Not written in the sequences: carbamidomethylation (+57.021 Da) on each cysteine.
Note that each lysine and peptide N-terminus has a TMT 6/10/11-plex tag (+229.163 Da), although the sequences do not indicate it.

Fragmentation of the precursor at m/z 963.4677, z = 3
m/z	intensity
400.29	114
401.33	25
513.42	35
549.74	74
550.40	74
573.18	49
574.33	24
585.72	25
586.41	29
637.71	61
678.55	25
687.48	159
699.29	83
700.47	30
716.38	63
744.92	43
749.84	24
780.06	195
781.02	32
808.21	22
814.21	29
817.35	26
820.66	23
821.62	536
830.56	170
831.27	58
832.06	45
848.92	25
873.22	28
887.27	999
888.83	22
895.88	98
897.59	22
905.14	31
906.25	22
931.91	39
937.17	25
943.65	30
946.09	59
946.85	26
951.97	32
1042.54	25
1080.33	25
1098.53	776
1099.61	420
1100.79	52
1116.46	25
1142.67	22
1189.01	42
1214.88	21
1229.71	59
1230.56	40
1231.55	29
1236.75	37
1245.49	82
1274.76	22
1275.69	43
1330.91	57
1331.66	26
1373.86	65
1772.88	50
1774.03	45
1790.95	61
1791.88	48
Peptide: LAAEAEEMAEVGGATMPPEMMLPQR - fairly high
PTMs: only the fixed ones; Chemical formula: C119[13C]4H203N30[15N]O40S4; Precursor mass error: +0.8 ppm; Cleavages seen: 8 of 24; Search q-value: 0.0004; Order not shown by the fragments: L1-E7, M8-E10, G12-A14, P17-M21, P23-R25
What each peak is: 400.29 is y3; 401.33 is y3 13C; 513.42 is y4; 687.48 is b11++; 780.06 is b14++; 808.21 is y15++; 821.62 is b15-H2O++; 830.56 is b15++; 887.27 is b16-H2O++; 895.88 is b16++; 943.65 is b7; 1098.53 is y9; 1099.61 is y9 13C; 1229.71 is y10; 1230.56 is y10 13C; 1245.49 is b22++; 1274.76 is b10; 1330.91 is y11; 1373.86 is b11; 1772.88 is b16-H2O; 1774.03 is b16-H2O 13C; 1790.95 is b16; 1791.88 is b16 13C

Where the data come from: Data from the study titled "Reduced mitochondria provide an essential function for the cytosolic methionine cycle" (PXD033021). Source species: Paratrimastix pyriformis. The sample: material: cells; tmt channels: differential centrifugation subcellular fractions (LOPIT). Protein digestion was performed with trypsin. Acquisition details: instrument Orbitrap Fusion, fragmentation CID. Fragment m/z values are accurate only to about 0.5.